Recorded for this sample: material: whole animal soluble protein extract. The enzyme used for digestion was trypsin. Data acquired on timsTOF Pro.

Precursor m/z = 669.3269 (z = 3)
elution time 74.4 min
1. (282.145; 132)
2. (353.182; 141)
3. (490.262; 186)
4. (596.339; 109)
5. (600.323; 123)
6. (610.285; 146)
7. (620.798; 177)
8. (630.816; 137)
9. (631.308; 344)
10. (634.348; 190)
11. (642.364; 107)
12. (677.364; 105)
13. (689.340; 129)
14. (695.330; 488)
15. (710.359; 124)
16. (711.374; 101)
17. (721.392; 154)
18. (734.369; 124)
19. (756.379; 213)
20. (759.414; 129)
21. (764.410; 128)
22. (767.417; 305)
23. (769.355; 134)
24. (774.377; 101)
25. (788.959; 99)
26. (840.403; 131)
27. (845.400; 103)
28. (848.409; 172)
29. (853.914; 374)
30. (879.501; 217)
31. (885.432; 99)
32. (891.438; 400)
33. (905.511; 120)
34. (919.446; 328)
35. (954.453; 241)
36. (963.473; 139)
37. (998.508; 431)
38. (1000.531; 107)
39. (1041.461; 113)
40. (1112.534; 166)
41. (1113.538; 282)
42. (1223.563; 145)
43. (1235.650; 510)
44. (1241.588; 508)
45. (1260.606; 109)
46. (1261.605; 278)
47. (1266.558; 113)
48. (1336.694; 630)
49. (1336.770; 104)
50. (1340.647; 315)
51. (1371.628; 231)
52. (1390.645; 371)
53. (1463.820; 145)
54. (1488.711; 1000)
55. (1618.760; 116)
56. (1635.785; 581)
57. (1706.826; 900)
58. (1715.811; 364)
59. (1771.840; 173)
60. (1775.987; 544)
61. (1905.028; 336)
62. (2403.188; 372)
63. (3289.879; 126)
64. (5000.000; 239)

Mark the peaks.
756.379 (y_7), 885.432 (y_8), 998.508 (y_9), 1113.538 (y_10), 1260.606 (y_11), 695.330 (y_12++), 1488.711 (y_13), 1635.785 (y_14), 1706.826 (y_15), 853.914 (y_15++), 1371.628 (y_12-H2O), 1618.760 (y_14-NH3), 845.400 (y_15-NH3++), 282.145 (b_3-H2O), 353.182 (b_4-H2O)

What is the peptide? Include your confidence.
{"EGIAFVEFDLEHQAAMAK": "very strong"}

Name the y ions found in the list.
y7, y8, y9, y10, y11, y12, y13, y14 and y15.